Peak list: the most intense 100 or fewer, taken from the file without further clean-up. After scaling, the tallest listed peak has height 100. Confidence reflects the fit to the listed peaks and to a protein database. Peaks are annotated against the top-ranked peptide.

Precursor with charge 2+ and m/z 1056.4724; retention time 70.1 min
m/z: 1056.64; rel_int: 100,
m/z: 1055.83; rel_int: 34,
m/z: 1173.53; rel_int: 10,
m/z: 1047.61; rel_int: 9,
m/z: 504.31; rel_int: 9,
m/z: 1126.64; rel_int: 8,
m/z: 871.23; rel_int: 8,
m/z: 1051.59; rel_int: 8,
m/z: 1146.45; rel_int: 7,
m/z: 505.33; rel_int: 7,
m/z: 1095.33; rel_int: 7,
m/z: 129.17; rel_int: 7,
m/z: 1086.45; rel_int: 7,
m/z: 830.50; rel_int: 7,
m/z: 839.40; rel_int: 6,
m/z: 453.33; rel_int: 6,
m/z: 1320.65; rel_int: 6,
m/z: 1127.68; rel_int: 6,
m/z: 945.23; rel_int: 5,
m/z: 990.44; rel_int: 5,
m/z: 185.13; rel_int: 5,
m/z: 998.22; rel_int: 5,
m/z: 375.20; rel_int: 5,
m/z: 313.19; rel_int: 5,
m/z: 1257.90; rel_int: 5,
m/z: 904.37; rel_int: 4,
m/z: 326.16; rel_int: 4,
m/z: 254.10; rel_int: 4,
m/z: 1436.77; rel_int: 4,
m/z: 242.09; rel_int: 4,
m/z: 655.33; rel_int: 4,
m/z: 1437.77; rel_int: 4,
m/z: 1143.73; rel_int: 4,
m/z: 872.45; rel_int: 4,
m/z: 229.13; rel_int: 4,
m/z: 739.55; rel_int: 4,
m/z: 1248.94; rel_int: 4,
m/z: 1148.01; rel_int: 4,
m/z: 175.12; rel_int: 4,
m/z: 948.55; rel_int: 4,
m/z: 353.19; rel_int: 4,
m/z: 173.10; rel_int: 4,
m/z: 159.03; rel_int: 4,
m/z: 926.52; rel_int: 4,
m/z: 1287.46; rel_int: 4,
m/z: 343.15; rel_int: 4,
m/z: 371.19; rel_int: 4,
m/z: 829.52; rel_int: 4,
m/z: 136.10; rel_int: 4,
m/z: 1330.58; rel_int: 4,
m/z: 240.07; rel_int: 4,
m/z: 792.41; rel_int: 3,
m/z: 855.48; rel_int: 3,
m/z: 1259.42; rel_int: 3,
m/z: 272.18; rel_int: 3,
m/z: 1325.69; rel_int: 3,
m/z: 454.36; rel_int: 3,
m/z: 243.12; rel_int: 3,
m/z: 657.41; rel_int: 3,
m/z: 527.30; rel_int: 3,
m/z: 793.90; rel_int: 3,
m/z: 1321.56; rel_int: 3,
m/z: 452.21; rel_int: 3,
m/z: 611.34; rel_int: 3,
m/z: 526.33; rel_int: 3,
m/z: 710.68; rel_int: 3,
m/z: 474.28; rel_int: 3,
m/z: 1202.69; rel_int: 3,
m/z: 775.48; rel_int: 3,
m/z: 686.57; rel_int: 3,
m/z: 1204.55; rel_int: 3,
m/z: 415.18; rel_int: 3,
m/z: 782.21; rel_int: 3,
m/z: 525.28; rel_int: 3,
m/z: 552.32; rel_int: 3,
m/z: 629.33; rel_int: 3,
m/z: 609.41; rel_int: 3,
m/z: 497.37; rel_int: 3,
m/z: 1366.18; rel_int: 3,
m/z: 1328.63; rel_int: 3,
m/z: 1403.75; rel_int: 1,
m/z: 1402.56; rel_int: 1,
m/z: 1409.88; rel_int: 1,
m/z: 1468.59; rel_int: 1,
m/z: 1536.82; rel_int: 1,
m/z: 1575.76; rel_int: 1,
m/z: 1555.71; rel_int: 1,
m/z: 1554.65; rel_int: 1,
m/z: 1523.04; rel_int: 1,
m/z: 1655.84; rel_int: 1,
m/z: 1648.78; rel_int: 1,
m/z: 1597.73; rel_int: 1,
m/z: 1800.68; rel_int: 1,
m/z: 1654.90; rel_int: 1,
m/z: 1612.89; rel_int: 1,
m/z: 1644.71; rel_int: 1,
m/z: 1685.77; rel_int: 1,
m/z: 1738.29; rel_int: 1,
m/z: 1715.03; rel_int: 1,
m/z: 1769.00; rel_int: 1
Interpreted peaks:
185.13	b2
243.12	y2
343.15	b4
629.33	y5
792.41	b8
839.40	y7
926.52	y8
1047.61	precursor-H2O++
1086.45	y10
1173.53	y11
1320.65	y12
1321.56	y12 isotope
1554.65	y14
1555.71	y14 isotope
1655.84	y15
Candidate: ALASNTSFFSGCSPIQEESH
Chance of being right: 90%
Other contenders: nothing close
Elemental formula: C90H134N24O33S | Monoisotopic mass: 2110.9266 Da | Mass error: +1.7 ppm | Intensity explained: 13% | Bond coverage: 11 of 19 | Order not shown by the fragments: A1-L2, A3-S4, S7-F8, G11-C12, P14-I15, Q16-E18, S19-H20

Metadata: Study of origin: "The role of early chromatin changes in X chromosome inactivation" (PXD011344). The sample under study is from Mus musculus. The study examines the order of chromatin and transcription changes during X chromosome loss of activity, induced by doxycycline-driven Xist expression in female mouse embryonic stem cells. To find HDAC3 interaction partners, anti-FLAG immunoprecipitations from endogenously 3xFLAG-tagged HDAC3 cells were compared with untagged parental cells by label-free mass spectrometry, in five replicates each. The sample: strain: TX1072 female embryonic stem cell line or derived clone; material: embryonic stem cell nuclear extract; extract: anti-FLAG immunoprecipitation, on-bead digest. Enzymatic digestion was performed using trypsin. Mass spectrometer Orbitrap Fusion, fragmentation HCD. Fragment tolerance: 0.5 m/z.